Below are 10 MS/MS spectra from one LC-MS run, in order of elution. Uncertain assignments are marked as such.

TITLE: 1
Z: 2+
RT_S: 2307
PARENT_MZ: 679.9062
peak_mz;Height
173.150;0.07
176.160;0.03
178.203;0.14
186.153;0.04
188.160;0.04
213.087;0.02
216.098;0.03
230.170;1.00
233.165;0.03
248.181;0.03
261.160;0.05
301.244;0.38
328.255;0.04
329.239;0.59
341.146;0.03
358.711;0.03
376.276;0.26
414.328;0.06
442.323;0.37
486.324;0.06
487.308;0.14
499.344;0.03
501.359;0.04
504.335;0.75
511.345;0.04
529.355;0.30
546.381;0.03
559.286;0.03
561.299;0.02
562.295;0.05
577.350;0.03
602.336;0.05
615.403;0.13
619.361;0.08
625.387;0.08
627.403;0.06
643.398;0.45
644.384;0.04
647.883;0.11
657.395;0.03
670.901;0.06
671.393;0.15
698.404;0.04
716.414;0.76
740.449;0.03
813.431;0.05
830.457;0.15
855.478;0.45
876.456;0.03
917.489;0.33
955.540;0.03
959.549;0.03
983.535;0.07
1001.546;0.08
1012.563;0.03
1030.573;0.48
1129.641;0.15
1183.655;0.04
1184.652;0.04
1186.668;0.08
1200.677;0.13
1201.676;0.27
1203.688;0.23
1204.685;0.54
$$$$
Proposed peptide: (tmt)-VLSNPDQK(tmt) (99%)
Ion assignments: 213.09 -> internal PD; 230.17 -> cleaved tag; 301.24 -> a1; 329.24 -> b1; 341.15 -> internal PDQ; 358.71 -> y4(2+); 376.28 -> y1; 414.33 -> a2; 442.32 -> b2; 486.32 -> y2-18; 487.31 -> y2-17; 501.36 -> a3; 504.34 -> y2; 511.35 -> b3-18; 529.36 -> b3; 602.34 -> y3-17; 615.40 -> a4; 619.36 -> y3; 625.39 -> b4-18; 643.40 -> b4; 670.90 -> p-18(2+); 671.39 -> p-17(2+); 698.40 -> y4-18; 716.41 -> y4; 740.45 -> b5; 813.43 -> y5-17; 830.46 -> y5; 855.48 -> b6; 917.49 -> y6; 955.54 -> a7; 983.54 -> b7; 1012.56 -> y7-18; 1030.57 -> y7

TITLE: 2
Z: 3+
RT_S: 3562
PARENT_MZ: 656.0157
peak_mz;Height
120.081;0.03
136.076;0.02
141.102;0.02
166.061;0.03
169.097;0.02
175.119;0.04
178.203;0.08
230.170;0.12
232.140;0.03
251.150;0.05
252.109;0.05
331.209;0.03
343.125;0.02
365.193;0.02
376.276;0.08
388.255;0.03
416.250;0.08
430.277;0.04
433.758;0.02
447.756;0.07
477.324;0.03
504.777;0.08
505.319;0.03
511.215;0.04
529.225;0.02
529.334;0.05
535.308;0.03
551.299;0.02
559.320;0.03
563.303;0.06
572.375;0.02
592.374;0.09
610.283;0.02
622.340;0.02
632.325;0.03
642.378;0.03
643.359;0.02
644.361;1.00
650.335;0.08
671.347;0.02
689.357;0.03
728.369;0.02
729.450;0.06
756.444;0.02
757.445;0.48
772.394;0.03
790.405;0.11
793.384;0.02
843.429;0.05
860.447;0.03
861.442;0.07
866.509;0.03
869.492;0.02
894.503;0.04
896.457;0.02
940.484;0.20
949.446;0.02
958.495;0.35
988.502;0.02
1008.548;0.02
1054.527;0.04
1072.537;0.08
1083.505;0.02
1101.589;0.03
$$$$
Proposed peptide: not identified

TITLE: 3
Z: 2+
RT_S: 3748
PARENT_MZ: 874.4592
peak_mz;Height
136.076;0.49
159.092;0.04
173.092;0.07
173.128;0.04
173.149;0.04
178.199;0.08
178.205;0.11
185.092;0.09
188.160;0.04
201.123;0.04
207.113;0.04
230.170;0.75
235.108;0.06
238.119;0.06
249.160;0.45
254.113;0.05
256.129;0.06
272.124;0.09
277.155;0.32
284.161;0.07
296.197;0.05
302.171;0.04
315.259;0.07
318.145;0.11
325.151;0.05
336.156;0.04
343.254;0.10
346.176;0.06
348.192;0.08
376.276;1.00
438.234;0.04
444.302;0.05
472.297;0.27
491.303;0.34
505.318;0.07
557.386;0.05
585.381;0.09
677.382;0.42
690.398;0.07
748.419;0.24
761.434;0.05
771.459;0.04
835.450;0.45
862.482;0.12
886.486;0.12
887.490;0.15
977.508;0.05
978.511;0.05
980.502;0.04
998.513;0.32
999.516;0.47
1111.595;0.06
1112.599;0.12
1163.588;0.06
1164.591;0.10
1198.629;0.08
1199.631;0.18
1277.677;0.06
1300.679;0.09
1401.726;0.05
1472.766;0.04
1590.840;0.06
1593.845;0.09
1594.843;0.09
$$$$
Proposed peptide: LYATTSLYSAWDK(tmt) (99%)
Ion assignments: 136.08 -> imm Y; 159.09 -> imm W; 173.09 -> internal AT; 173.13 -> internal SL-28; 201.12 -> internal SL; 207.11 -> internal YA-28; 230.17 -> cleaved tag; 235.11 -> internal YA; 249.16 -> a2; 277.16 -> b2; 284.16 -> internal TSL-18; 302.17 -> internal TSL; 318.15 -> internal YAT-18; 336.16 -> internal YAT; 348.19 -> b3; 376.28 -> y1; 491.30 -> y2; 677.38 -> y3; 748.42 -> y4; 835.45 -> y5; 980.50 -> y6-18; 998.51 -> y6; 1111.60 -> y7; 1198.63 -> y8

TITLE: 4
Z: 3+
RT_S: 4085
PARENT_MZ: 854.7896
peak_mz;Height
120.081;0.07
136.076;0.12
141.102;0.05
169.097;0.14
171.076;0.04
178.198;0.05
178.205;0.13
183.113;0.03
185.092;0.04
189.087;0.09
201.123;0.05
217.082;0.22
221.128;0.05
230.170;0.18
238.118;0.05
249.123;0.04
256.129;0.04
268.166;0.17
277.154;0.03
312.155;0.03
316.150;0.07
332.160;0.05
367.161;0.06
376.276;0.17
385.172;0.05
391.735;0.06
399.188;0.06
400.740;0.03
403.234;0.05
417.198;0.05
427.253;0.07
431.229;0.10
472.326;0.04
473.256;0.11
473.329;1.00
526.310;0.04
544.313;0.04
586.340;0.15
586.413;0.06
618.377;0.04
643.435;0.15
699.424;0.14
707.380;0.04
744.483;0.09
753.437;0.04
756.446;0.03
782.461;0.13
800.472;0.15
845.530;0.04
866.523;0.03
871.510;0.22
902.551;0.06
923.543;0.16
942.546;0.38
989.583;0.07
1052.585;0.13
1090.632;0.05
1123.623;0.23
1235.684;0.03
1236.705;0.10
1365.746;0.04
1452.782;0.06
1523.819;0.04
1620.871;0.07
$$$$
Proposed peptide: SEVTFTTPAVYIYTSGTTGLPK(tmt) (99%)
Ion assignments: 120.08 -> imm F; 136.08 -> imm Y; 189.09 -> a2; 217.08 -> b2; 230.17 -> cleaved tag; 268.17 -> internal PAV; 316.15 -> b3; 376.28 -> y1; 399.19 -> b4-18; 417.20 -> b4; 431.23 -> internal PAVY; 473.33 -> y2; 544.31 -> internal PAVYI; 586.41 -> y3; 643.44 -> y4; 707.38 -> internal PAVYIY; 744.48 -> y5; 845.53 -> y6; 902.55 -> y7; 989.58 -> y8; 1090.63 -> y9; 1235.68 -> y10-18

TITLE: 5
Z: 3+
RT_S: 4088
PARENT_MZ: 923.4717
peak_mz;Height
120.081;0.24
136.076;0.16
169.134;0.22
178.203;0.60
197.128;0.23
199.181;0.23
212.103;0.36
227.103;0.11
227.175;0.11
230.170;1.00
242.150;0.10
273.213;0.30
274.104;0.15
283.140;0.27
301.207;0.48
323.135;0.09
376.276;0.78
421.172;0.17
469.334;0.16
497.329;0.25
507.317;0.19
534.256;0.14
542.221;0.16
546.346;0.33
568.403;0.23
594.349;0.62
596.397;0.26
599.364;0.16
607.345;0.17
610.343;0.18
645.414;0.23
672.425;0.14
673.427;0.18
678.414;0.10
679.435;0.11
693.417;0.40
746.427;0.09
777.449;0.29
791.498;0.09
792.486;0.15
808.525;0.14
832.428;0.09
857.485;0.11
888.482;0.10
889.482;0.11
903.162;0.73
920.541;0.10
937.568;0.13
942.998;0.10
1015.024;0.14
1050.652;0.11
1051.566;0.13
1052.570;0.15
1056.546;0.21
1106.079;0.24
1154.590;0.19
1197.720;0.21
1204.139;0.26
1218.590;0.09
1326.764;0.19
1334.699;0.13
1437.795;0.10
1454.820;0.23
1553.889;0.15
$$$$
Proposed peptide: LISGEFIGALAM(ox)SEPNAGSDVVSMK(tmt) (85%)
Ion assignments: 120.08 -> imm F; 199.18 -> a2; 227.18 -> b2; 230.17 -> cleaved tag; 242.15 -> internal IGA; 274.10 -> internal SGE; 283.14 -> internal PNA; 376.28 -> y1; 421.17 -> internal SGEF; 507.32 -> y2; 542.22 -> internal PNAGSD; 594.35 -> y3; 693.42 -> y4; 792.49 -> y5; 888.48 -> b9; 889.48 -> b9+i; 1051.57 -> y8; 1052.57 -> y8+i

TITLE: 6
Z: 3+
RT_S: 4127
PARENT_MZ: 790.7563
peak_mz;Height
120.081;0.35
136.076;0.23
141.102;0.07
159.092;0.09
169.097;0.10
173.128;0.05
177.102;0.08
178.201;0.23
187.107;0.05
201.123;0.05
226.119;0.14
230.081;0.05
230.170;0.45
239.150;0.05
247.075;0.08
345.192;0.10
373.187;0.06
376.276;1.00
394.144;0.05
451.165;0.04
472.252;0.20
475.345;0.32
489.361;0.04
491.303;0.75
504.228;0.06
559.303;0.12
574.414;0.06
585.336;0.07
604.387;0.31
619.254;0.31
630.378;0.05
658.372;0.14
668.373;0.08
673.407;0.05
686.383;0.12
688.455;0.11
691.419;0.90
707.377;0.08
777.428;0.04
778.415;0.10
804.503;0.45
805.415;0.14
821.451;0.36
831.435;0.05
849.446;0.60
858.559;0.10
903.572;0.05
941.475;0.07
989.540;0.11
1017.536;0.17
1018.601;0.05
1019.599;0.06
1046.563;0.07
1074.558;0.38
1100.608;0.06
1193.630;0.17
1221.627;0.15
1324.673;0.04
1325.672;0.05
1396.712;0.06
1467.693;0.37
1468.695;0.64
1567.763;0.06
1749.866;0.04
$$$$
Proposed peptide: VRTDITYPAGFMDVISIDK(tmt) (99%)
Ion assignments: 120.08 -> b2-17(2+); 136.08 -> imm Y; 141.10 -> internal PA-28; 169.10 -> internal PA; 173.13 -> internal IS-28; 201.12 -> internal IS; 226.12 -> internal PAG; 230.17 -> cleaved tag; 239.15 -> b2-17; 247.08 -> internal MD; 373.19 -> internal PAGF; 376.28 -> y1; 394.14 -> internal FMD; 451.17 -> internal GFMD; 472.25 -> b4; 491.30 -> y2; 504.23 -> internal PAGFM; 585.34 -> b5; 604.39 -> y3; 619.25 -> internal PAGFMD; 668.37 -> b6-18; 673.41 -> y4-18; 686.38 -> b6; 691.42 -> y4; 804.50 -> y5; 821.45 -> a7; 831.44 -> b7-18; 849.45 -> b7; 903.57 -> y6; 989.54 -> a9; 1017.54 -> b9; 1018.60 -> y7; 1019.60 -> y7+i; 1046.56 -> a10; 1074.56 -> b10; 1193.63 -> a11; 1221.63 -> b11; 1467.69 -> b13; 1468.70 -> b13+i; 1749.87 -> b16-17

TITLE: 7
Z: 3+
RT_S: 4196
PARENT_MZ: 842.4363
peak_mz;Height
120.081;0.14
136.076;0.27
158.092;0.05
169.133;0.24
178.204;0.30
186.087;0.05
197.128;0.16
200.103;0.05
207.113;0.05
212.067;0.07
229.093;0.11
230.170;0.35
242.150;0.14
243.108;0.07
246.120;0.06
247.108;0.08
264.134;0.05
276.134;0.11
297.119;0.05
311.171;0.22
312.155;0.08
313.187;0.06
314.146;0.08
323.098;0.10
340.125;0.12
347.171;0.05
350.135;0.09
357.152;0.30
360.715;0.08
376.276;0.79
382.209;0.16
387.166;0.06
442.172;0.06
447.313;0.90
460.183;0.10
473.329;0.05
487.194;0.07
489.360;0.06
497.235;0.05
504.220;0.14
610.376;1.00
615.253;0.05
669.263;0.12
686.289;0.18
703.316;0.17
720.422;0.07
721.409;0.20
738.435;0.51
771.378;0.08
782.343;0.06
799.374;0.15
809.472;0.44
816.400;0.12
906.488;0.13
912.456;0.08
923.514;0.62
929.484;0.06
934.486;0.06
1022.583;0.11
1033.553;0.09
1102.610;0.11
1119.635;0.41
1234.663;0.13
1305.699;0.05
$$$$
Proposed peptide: NNQFQALLQYADPVNAQYAK(tmt) (99%)
Ion assignments: 120.08 -> imm F; 136.08 -> imm Y; 158.09 -> internal NA-28; 169.13 -> internal PV-28; 186.09 -> internal NA; 197.13 -> internal PV; 200.10 -> internal QA; 212.07 -> b2-17; 229.09 -> b2; 230.17 -> cleaved tag; 242.15 -> internal LQ; 243.11 -> internal NQ; 276.13 -> internal QF; 311.17 -> internal PVN; 312.16 -> internal DPV; 313.19 -> internal QAL; 314.15 -> internal NAQ; 340.13 -> b3-17; 347.17 -> internal FQA; 350.14 -> internal YAD; 357.15 -> b3; 376.28 -> y1; 382.21 -> internal PVNA; 447.31 -> y2; 487.19 -> b4-17; 504.22 -> b4; 610.38 -> y3; 615.25 -> b5-17; 686.29 -> b6-17; 703.32 -> b6; 720.42 -> y4-18; 721.41 -> y4-17; 738.44 -> y4; 799.37 -> b7-17; 809.47 -> y5; 816.40 -> b7; 906.49 -> y6-17; 912.46 -> b8-17; 923.51 -> y6; 929.48 -> b8; 1022.58 -> y7; 1102.61 -> y8-17; 1119.64 -> y8; 1234.66 -> y9; 1305.70 -> y10

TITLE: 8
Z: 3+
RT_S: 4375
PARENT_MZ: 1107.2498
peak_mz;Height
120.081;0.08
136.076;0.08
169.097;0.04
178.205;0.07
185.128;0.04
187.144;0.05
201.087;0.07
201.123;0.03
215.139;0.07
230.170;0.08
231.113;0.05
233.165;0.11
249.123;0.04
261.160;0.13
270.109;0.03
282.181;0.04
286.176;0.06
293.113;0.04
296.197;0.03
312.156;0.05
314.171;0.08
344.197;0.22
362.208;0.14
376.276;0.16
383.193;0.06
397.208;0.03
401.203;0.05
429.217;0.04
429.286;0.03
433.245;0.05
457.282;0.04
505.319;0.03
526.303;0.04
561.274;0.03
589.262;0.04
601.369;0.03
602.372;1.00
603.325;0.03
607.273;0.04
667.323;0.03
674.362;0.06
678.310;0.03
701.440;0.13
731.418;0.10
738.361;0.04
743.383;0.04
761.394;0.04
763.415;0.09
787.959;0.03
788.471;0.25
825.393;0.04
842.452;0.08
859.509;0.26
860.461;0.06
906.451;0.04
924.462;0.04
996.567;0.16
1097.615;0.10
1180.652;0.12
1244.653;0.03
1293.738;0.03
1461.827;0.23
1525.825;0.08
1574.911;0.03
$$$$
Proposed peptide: LFTLAESLGGYESLAELPAIM(ox)THASVPEK(tmt) (90%)
Ion assignments: 120.08 -> imm F; 136.08 -> imm Y; 169.10 -> internal PA; 185.13 -> internal LA; 187.14 -> internal TL-28; 201.09 -> internal AE; 201.12 -> internal SL; 215.14 -> internal TL; 230.17 -> cleaved tag; 231.11 -> internal FT-18; 233.17 -> a2; 249.12 -> internal FT; 261.16 -> b2; 282.18 -> internal LPA; 286.18 -> internal TLA; 293.11 -> internal YE; 314.17 -> internal LAE; 344.20 -> b3-18; 362.21 -> b3; 376.28 -> y1; 401.20 -> internal LAES; 429.22 -> internal PAIM(ox); 433.25 -> internal FTLA; 457.28 -> b4-18; 505.32 -> y2; 602.37 -> y3; 667.32 -> internal PAIM(ox)TH; 701.44 -> y4; 731.42 -> y12-64(2+); 763.42 -> y12(2+); 788.47 -> y5; 859.51 -> y6; 996.57 -> y7; 1097.62 -> y8; 1180.65 -> y9-64; 1244.65 -> y9; 1293.74 -> y10-64; 1461.83 -> y12-64; 1525.83 -> y12; 1574.91 -> y13-64

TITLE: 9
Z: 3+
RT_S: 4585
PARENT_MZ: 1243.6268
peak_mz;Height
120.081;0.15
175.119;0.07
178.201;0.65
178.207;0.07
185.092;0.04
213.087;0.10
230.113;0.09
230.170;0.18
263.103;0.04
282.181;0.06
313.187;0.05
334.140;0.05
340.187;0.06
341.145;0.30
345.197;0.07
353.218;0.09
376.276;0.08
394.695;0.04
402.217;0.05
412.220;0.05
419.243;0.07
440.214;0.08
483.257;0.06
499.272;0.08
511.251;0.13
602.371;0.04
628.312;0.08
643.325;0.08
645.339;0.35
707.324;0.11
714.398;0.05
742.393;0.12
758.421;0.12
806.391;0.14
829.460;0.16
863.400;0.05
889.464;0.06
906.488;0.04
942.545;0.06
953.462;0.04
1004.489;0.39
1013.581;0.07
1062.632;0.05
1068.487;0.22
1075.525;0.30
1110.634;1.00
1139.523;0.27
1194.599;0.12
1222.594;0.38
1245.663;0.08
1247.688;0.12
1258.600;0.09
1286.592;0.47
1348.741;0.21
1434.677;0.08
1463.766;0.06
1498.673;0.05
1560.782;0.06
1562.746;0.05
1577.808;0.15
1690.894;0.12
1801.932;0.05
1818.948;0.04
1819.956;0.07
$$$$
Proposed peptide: (tmt)-DGM(ox)GTVFDAFPDQVAIQLNDTHPALAIPELMR via the M+1 peak (99%)
Ion assignments: 120.08 -> imm F; 175.12 -> y1; 185.09 -> internal PD-28; 213.09 -> internal PD; 230.17 -> cleaved tag; 263.10 -> internal FD; 282.18 -> internal PAL; 313.19 -> internal AIQ; 334.14 -> internal FDA; 340.19 -> internal IPE; 341.15 -> internal PDQ; 345.20 -> b1; 353.22 -> internal PALA; 402.22 -> b2; 419.24 -> y3; 440.21 -> internal PDQV; 511.25 -> internal PDQVA; 628.31 -> y5-17; 643.33 -> b5-64; 645.34 -> y5; 707.32 -> b5; 742.39 -> b6-64; 758.42 -> y6; 806.39 -> b6; 829.46 -> y7; 889.46 -> b7-64; 942.55 -> y8; 953.46 -> b7; 1004.49 -> b8-64; 1013.58 -> y9; 1068.49 -> b8; 1075.53 -> b9-64; 1110.63 -> y10; 1139.52 -> b9; 1222.59 -> b10-64; 1247.69 -> y11; 1258.60 -> a10; 1286.59 -> b10; 1348.74 -> y12; 1434.68 -> b12-64; 1463.77 -> y13; 1498.67 -> b12; 1560.78 -> y14-17; 1577.81 -> y14; 1690.89 -> y15; 1801.93 -> y16-17; 1818.95 -> y16; 1819.96 -> y16+i

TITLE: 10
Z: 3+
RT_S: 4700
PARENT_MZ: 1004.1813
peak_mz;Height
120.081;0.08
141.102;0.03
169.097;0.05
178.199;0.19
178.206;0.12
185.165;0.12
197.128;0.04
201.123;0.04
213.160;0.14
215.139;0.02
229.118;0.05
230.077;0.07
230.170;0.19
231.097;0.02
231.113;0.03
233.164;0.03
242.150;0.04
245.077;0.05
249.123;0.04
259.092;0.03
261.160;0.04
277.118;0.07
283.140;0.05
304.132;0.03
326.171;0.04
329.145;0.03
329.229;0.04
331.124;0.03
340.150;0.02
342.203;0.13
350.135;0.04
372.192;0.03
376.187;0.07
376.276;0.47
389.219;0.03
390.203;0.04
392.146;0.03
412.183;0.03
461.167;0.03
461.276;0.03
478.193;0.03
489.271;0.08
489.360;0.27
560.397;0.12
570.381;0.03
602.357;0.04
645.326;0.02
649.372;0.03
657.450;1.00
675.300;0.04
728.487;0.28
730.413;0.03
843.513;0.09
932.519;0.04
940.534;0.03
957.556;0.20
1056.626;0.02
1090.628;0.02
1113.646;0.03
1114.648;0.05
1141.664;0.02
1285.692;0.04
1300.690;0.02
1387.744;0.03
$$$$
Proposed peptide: IVEFLQSFDEITAMTGDGVNDAPALK(tmt) (99%)
Ion assignments: 120.08 -> imm F; 141.10 -> internal AP-28; 169.10 -> internal AP; 185.17 -> a2; 197.13 -> internal IT-18; 201.12 -> internal VE-28; 213.16 -> b2; 215.14 -> internal IT; 229.12 -> internal VE; 230.08 -> internal ND; 230.17 -> cleaved tag; 233.16 -> internal FL-28; 242.15 -> internal LQ; 245.08 -> internal DE; 249.12 -> internal EF-28; 261.16 -> internal FL; 277.12 -> internal EF; 304.13 -> internal TAM; 329.15 -> internal VND; 329.23 -> y4(2+); 331.12 -> internal TGDG; 342.20 -> b3; 350.14 -> internal SFD; 372.19 -> internal EFL-18; 376.19 -> internal VEF; 376.28 -> y1; 389.22 -> internal FLQ; 390.20 -> internal EFL; 392.15 -> internal FDE; 461.28 -> a4; 478.19 -> internal QSFD; 489.27 -> b4; 489.36 -> y2; 560.40 -> y3; 602.36 -> b5; 657.45 -> y4; 728.49 -> y5; 730.41 -> b6; 843.51 -> y6; 940.53 -> y7-17; 957.56 -> y7; 1056.63 -> y8; 1113.65 -> y9; 1285.69 -> y11

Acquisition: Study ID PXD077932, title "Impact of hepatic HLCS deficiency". Taxonomy: Mus musculus. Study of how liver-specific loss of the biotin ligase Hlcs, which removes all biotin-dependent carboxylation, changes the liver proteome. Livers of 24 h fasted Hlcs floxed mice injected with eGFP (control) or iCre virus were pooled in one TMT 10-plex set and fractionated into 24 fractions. Recorded for this sample: run type: fraction series; material: liver; genotype: Hlcs floxed; time: 24 h fasted; tmt mix: eGFP-injected control and iCre-injected Hlcs liver knockout; fraction: 5. Peptides were produced with trypsin as the protease. Setup: Orbitrap Fusion Lumos, HCD.